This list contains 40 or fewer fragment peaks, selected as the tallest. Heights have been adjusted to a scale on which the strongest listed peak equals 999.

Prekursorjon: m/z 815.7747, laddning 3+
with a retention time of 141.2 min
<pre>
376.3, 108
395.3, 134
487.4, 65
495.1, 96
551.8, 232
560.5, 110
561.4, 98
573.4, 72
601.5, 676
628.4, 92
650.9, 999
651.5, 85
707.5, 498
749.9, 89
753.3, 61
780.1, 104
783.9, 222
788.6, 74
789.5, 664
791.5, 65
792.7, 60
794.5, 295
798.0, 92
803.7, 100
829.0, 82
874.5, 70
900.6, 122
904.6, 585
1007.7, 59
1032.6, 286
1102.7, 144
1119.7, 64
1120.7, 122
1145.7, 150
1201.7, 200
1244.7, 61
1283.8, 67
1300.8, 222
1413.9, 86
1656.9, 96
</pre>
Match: [+229.1629]-TAGAGTGEVEVVIQDPMGQK[+229.1629]
Reliability: 90%
Formula: C99[13C]8H179N25[15N]2O35S; Calculated monoisotopic mass: 2444.2987 Da; Mass error: +1.5 ppm; Matched intensity: 73%; Backbone bonds with an ion: 9 of 19; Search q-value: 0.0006; From protein: Filamin-A (FLNA, P21333); Location: 408-427; Species: Homo sapiens; Measured neutral mass: 2444.302 Da; Specificity: one end was not made by the enzyme
What each peak is: 376.3 is y1 | 395.3 is y5++ | 551.8 is b10++ | 561.4 is y3 | 573.4 is y8++ | 601.5 is b11++ | 650.9 is b12++ | 707.5 is b13++ | 789.5 is y5 | 829.0 is b15++ | 874.5 is b8 | 904.6 is y6 | 1032.6 is y7 | 1102.7 is b10 | 1145.7 is y8 | 1201.7 is b11 | 1244.7 is y9 | 1300.8 is b12 | 1413.9 is b13 | 1656.9 is b15

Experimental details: Taxonomy: Homo sapiens. Conditions of this sample: run type: fraction series; strain: Jurkat; material: cells; health: T-cell acute lymphoblastic leukemia cell line; time: 4 hours; tmt channels: vehicle (DMSO) x3, ALV1 1 µM, ALV2 1 µM; fraction: 19. Proteolysis: trypsin. Note that the data were acquired on Orbitrap Fusion Lumos with CID fragmentation. The fragment scans are low resolution (about ±0.5 m/z).